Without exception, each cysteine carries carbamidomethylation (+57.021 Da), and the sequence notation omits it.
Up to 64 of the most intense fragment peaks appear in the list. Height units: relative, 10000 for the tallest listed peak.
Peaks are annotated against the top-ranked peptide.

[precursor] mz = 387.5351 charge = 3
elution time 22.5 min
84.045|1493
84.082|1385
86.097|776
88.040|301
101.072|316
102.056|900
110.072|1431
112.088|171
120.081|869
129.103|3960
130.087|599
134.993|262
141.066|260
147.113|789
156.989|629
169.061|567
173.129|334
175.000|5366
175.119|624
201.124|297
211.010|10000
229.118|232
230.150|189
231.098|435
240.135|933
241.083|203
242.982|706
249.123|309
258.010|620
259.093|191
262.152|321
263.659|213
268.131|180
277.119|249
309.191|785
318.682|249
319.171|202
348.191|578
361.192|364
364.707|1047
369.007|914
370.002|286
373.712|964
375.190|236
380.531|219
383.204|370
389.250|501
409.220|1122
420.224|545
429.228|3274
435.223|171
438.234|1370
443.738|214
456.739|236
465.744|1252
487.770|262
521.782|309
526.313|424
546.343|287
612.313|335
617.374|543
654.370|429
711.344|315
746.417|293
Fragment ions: 147.113 -> y1, 546.343 -> y5, 617.374 -> y6, 309.191 -> y6²⁺, 746.417 -> y7, 373.712 -> y7²⁺, 438.234 -> y8²⁺, 487.770 -> y9²⁺, 129.103 -> y1-H2O, 130.087 -> y1-NH3, 201.124 -> y2-NH3, 364.707 -> y7-H2O²⁺, 429.228 -> y8-H2O²⁺, 169.061 -> b2-H2O, 268.131 -> b3-H2O, 102.056 -> a1, 84.045 -> Imm-E-H2O, 84.082 -> Imm-K-NH3, 112.088 -> Imm-R-NH3
Top hit: EGVEEAARTAK
Confidence in the match: 0.99
Mods: none; Error: +0.1 ppm; Explained intensity: 35%; Source protein: Mitochondrial import inner membrane translocase subunit TIM44 (Timm44, O35857); Protein's organism: Mus musculus; Order not shown by the fragments: E1-G2, A7-A10

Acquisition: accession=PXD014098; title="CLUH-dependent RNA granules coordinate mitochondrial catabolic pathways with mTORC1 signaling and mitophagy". The sample was sourced from Mus musculus. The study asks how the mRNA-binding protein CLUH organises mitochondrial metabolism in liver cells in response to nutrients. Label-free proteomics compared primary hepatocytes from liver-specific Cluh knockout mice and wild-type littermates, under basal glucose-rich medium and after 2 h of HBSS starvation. Conditions of this sample: material: primary hepatocytes; genotype: liver-specific Cluh knockout. Protein cleavage by trypsin. For these measurements the instrument was Q Exactive and fragmentation was done by HCD.